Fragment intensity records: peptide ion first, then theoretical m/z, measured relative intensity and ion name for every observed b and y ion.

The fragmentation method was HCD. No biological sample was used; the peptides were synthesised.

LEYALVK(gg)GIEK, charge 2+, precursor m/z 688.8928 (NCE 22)
147.113 3 y1
243.134 11 b2
276.155 3 y2
406.197 6 b3
446.261 11 y4
477.234 7 b4
567.830 22 y9^2+
590.318 6 b5
632.351 4 y10^2+
688.399 23 y5
689.387 100 b6
787.467 14 y6
900.551 11 y7
931.525 6 b7
971.588 9 y8
988.546 1 b8
1101.630 2 b9
1134.652 13 y9
1230.673 3 b10

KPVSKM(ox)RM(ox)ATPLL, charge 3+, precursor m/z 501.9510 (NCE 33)
132.102 100 y1
226.155 9 b2
245.186 11 y2
325.223 11 b3
342.239 18 y3
422.247 6 b7^2+
531.283 9 b9^2+
581.807 97 b10^2+
590.315 9 y10^2+
630.334 19 b11^2+
639.849 39 y11^2+
686.876 68 b12^2+
687.386 48 b6
688.375 11 y12^2+
817.460 10 y7

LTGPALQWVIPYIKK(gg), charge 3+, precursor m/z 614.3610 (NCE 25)
215.139 5 b2
261.156 2 y1
381.729 50 y5^2+
389.251 5 y2
438.271 8 y6^2+
440.250 2 b5
502.335 5 y3
553.334 3 b6
665.398 4 y4
681.393 9 b7
762.451 100 y5
785.461 1 y12^2+
813.972 8 y13^2+
864.496 3 y14^2+
867.472 18 b8
875.535 13 y6
966.541 29 b9
974.603 2 y7
1079.625 6 b10
1160.683 1 y8

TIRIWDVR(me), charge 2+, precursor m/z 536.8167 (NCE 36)
189.135 15 y1
215.139 6 b2
288.203 100 y2
371.240 6 b3
403.230 1 y3
429.751 1 y6^2+
589.309 4 y4
670.404 2 b5
702.393 5 y5
785.430 64 b6
884.499 3 b7

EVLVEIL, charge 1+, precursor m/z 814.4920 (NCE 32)
132.102 6 y1
229.118 75 b2
245.186 10 y2
342.202 100 b3
441.271 26 b4
570.313 25 b5
683.397 5 b6

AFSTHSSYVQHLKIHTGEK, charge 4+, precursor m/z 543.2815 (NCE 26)
147.113 5 y1
219.113 13 b2
306.145 1 b3
333.177 1 y3
434.225 2 y4
463.277 2 y8^2+
531.806 6 y9^2+
571.283 2 y5
579.634 1 b15^3+
588.644 11 y15^3+
622.327 6 y16^3+
651.338 100 y17^3+
675.338 3 b18^3+
679.828 2 b12^2+
684.367 2 y6
700.360 29 y18^3+
726.902 2 y12^2+
770.418 3 y13^2+
812.462 1 y7
813.934 8 y14^2+
882.463 1 y15^2+
919.471 1 b16^2+

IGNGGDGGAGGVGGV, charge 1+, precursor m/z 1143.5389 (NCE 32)
232.129 65 y3
285.156 45 b3
331.198 35 y4
342.177 57 b4
399.199 100 b5
445.241 48 y6
514.226 72 b6
516.278 24 y7
571.247 28 b7
573.299 21 y8
628.269 55 b8
630.321 40 y9
699.306 41 b9
813.349 46 b11
912.417 41 b12

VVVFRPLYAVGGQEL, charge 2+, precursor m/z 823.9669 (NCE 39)
132.102 42 y1
199.144 100 b2
261.145 10 y2
298.213 33 b3
389.203 2 y3
487.795 3 b8^2+
523.313 7 b9^2+
601.382 60 b5
698.435 3 b6
811.519 20 b7
974.582 42 b8
1045.619 91 b9
1144.688 30 b10
1201.709 17 b11
1258.731 23 b12
1349.721 13 y12
1386.789 7 b13
1448.790 18 y13